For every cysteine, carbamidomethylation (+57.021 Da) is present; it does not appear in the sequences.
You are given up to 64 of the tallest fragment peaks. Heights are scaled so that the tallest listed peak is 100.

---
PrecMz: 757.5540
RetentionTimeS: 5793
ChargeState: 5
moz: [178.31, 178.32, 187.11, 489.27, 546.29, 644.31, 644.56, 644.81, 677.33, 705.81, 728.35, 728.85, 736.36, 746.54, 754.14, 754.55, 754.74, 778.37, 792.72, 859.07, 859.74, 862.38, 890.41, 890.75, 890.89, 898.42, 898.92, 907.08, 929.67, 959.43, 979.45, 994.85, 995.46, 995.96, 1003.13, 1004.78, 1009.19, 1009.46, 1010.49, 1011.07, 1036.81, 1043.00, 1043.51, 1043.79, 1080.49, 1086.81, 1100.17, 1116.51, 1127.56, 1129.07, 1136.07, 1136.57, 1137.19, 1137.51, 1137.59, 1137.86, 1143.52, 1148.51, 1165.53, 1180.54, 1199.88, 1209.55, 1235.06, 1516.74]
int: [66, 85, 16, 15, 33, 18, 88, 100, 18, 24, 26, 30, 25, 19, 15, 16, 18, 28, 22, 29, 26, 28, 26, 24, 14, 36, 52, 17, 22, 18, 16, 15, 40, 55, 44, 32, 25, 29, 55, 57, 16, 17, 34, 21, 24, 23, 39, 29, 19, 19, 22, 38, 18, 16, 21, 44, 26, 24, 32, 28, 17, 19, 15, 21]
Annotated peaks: 736.36: y13^2; 728.35: z13^2; 898.42: z16^2; 1003.13: z27^3; 1036.81: z28^3; 1080.49: z29^3; 1137.19: z31^3; 489.27: c5; 546.29: c6; 677.33: c7; 778.37: c8; 979.45: c10; 1116.51: c11; 705.81: c13^2; 995.46: c19^2; 1165.53: c22^2; 1004.78: c28^3; 1086.81: c30^3; 1209.55: c34^3; 1148.51: b22-17^2; 754.14: precursor-17^5; 728.85: z13^2+i; 898.92: z16^2+i; 995.96: c19^2+i
Assignment: TAGELGMTNSHFM[+15.9949]NPTGLPNPEHYSSAHDMAILAR, 90%
PTMs: oxidation on M13
Formula: C161H247N47O53S3
Matched intensity: 35%
Bonds covered: 13 of 34
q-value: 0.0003
Stretches of unproven order: T1-E4, N9-S10, F12-M13, N14-P19, N20-E22, H23-H28, D29-M30, A31-A34

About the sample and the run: Sample details: organism: Homo sapiens; method: Orbitrap Fusion Lumos, trypsin digest, EThcD. The protease here was trypsin. Fragmentation was carried out by EThcD.